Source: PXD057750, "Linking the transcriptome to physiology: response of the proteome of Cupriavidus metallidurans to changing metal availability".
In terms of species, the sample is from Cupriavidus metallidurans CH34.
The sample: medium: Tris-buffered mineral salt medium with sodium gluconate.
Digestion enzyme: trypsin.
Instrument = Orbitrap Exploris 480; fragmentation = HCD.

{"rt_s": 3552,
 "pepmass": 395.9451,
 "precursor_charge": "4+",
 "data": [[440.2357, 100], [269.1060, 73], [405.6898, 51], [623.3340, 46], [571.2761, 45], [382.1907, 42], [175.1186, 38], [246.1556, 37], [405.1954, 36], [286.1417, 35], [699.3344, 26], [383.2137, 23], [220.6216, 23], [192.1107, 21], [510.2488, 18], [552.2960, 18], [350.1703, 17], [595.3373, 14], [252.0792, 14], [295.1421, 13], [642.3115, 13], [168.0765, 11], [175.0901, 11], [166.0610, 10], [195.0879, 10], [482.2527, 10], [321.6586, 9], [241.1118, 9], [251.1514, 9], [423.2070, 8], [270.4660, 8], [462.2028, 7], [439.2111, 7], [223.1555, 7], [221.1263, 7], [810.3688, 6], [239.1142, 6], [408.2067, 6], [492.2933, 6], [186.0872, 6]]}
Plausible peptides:
1) MHILGAMQGAMGHAR	confident
Theoretical neutral mass: 1579.7534 Da
Mass error: -1.3 ppm
Explained intensity: 80%
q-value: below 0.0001
Protein match: Polyribonucleotide nucleotidyltransferase (pnp, Q1LPW7)
Protein's organism: Cupriavidus metallidurans
Measured neutral mass: 1579.751 Da
Peak assignments:
175.12: y1 +R
246.16: y2 +A
383.21: y3 +H
192.11: y3++
440.24: y4 +G
220.62: y4++
571.28: y5 +M
286.14: y5++
642.31: y6 +A
321.66: y6++
699.33: y7 +G
350.17: y7++
269.11: b2 +MH
382.19: b3 +I
552.30: b5 +LG
623.33: b6 +A
423.21: y4-NH3
810.37: y8-NH3
405.69: y8-NH3++
241.11: a2
595.34: a6
186.09: QG internal
195.09: GH internal
223.16: HI-CO internal
251.15: HI internal